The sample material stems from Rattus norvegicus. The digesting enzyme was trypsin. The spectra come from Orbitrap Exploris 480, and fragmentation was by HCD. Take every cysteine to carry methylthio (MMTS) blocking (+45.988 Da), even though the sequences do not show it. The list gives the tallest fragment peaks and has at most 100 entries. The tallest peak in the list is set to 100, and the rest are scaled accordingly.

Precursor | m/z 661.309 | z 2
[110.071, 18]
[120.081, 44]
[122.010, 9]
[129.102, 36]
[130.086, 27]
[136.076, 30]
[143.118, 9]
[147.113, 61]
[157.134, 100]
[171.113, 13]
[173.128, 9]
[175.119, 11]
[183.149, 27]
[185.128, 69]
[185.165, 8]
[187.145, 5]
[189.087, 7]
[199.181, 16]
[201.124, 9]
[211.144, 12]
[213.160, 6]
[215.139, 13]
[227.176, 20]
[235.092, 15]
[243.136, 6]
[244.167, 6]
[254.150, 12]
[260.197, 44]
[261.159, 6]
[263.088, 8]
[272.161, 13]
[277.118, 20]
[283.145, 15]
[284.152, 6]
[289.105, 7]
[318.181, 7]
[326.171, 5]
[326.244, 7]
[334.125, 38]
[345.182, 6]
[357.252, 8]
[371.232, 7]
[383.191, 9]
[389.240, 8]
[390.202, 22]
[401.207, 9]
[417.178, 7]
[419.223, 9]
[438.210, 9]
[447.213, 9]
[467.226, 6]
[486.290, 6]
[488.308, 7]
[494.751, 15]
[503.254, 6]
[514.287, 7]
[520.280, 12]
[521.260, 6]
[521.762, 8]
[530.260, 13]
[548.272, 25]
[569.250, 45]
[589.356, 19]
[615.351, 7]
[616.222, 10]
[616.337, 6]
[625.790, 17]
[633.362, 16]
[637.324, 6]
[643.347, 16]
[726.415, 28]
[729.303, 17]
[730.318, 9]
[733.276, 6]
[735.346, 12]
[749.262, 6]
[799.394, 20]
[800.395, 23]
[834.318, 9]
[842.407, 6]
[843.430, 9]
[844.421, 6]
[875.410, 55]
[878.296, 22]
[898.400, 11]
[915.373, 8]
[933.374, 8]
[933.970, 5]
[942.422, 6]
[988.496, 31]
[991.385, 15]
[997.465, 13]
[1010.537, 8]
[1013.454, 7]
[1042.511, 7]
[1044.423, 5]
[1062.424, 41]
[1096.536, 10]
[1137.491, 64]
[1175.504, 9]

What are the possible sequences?
1) ALCLCHTVEIK - firm, 99%

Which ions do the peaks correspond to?
110.071 imm(H), 129.102 y1-H2O, 130.086 y1-NH3, 147.113 y1, 157.134 a2, 173.128 internal TV-CO, 185.128 b2, 201.124 internal TV, 215.139 internal EI-CO, 235.092 internal LC-CO, 243.136 internal EI, 260.197 y2, 263.088 internal LC, 334.125 b3, 371.232 y3-H2O, 389.240 y3, 438.210 y7++, 447.213 b4, 467.226 internal HTVE, 488.308 y4, 494.751 y8++, 569.250 y9++, 589.356 y5, 625.790 y10++, 726.415 y6, 834.318 b7, 875.410 y7, 915.373 b8-H2O, 933.374 b8, 988.496 y8, 1044.423 b9-H2O, 1062.424 b9, 1137.491 y9, 1175.504 b10

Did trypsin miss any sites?
Missed cleavages: none.

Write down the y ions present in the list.
y1, y2, y3, y4, y5, y6, y7, y8, y9 and y10.